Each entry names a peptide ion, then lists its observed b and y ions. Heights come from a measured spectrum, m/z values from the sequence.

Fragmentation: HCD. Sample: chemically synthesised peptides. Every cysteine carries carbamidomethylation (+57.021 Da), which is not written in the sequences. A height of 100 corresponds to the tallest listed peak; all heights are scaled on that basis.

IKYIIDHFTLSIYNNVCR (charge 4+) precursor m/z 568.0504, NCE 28
175.119 16 = y1
242.186 15 = b2
331.656 4 = y5^2+
335.150 69 = y2
405.250 5 = b3
413.187 10 = y6^2+
434.218 46 = y3
548.261 60 = y4
566.313 17 = b9^2+
622.856 25 = b10^2+
662.304 100 = y5
666.372 89 = b11^2+
722.914 47 = b12^2+
804.445 13 = b13^2+
825.367 31 = y6
861.467 9 = b14^2+
918.488 5 = b15^2+
1331.736 5 = b11

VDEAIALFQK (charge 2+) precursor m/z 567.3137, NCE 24
147.113 8 = y1
215.103 58 = b2
275.171 7 = y2
344.145 29 = b3
360.226 2 = y6^2+
415.182 43 = b4
422.240 26 = y3
460.266 5 = y8^2+
517.779 1 = y9^2+
528.266 15 = b5
535.324 27 = y4
599.304 11 = b6
606.361 100 = y5
712.388 5 = b7
719.445 65 = y6
790.482 47 = y7
859.456 2 = b8
919.525 58 = y8
987.515 2 = b9
1034.552 36 = y9

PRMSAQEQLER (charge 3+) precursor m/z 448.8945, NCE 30
175.119 52 = y1
193.104 5 = b3^2+
209.126 2 = y3^2+
236.620 17 = b4^2+
254.161 17 = b2
272.139 16 = b5^2+
273.156 2 = y4^2+
304.162 44 = y2
336.168 23 = b6^2+
385.202 8 = b3
400.690 15 = b7^2+
417.246 85 = y3
464.719 2 = b8^2+
472.234 36 = b4
543.271 100 = b5
545.304 76 = y4
671.329 53 = b6
674.347 69 = y5
800.372 24 = b7
802.405 7 = y6
928.431 2 = b8

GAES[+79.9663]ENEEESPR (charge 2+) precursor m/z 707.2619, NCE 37
129.066 25 = b2
175.119 33 = y1
272.172 74 = y2
359.204 84 = y3
488.246 64 = y4
617.289 86 = y5
746.332 74 = y6
860.374 100 = y7
989.417 31 = y8

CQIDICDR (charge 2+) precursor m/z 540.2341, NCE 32
175.119 17 = y1
289.096 61 = b2
290.146 6 = y2
402.181 7 = b3
450.177 30 = y3
517.208 3 = b4
563.261 46 = y4
678.288 88 = y5
791.372 100 = y6
919.430 7 = y7

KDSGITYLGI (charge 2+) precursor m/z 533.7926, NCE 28
132.102 45 = y1
189.123 100 = y2
244.129 4 = b2
302.207 19 = y3
331.161 2 = b3
383.193 3 = b7^2+
388.183 1 = b4
439.735 4 = b8^2+
465.271 3 = y4
468.245 2 = b9^2+
501.267 24 = b5
566.318 5 = y5
602.314 24 = b6
765.378 77 = b7
878.462 72 = b8
935.483 38 = b9

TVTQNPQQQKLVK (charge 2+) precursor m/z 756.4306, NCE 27
147.113 11 = y1
201.123 22 = b2
246.181 11 = y2
302.171 6 = b3
544.273 17 = b5
605.849 6 = y10^2+
633.844 6 = b11^2+
656.373 100 = y11^2+
968.589 78 = y8
1082.632 28 = y9
1311.738 11 = y11

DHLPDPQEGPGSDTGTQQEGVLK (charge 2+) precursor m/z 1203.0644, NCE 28
147.113 5 = y1
253.093 49 = b2
260.197 12 = y2
359.265 2 = y3
366.177 100 = b3
416.287 16 = y4
545.329 7 = y5
578.257 74 = b5
673.388 7 = y6
801.446 5 = y7
803.368 9 = b7
914.440 37 = y18^2+
930.903 5 = b18^2+
932.411 23 = b8
959.516 7 = y9
971.953 2 = y19^2+
989.432 12 = b9
995.425 5 = b19^2+
1020.479 88 = y20^2+
1023.935 7 = b20^2+
1060.563 16 = y10
1073.470 7 = b21^2+
1077.021 49 = y21^2+
1130.012 5 = b22^2+
1145.551 19 = y22^2+
1175.590 5 = y11
1345.566 7 = b13
1416.697 5 = y14
1473.718 9 = y15

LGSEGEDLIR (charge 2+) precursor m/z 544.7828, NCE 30
171.113 46 = b2
175.119 39 = y1
258.145 10 = b3
288.203 7 = y2
323.182 8 = y5^2+
351.693 13 = y6^2+
387.187 6 = b4
401.287 9 = y3
416.214 72 = y7^2+
444.209 4 = b5
459.730 100 = y8^2+
516.314 51 = y4
645.357 46 = y5
702.378 73 = y6
801.362 2 = b8
831.421 63 = y7
918.453 24 = y8
975.474 42 = y9

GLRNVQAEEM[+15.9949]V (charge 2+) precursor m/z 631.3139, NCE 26
118.086 4 = y1
265.122 57 = y2
327.214 6 = b3
370.214 3 = b7^2+
394.164 20 = y3
434.735 13 = b8^2+
441.257 3 = b4
499.257 35 = b9^2+
523.207 6 = y4
540.325 27 = b5
572.774 36 = b10^2+
594.244 16 = y5
668.384 72 = b6
722.303 6 = y6
739.421 50 = b7
868.464 79 = b8
997.506 100 = b9
1144.542 13 = b10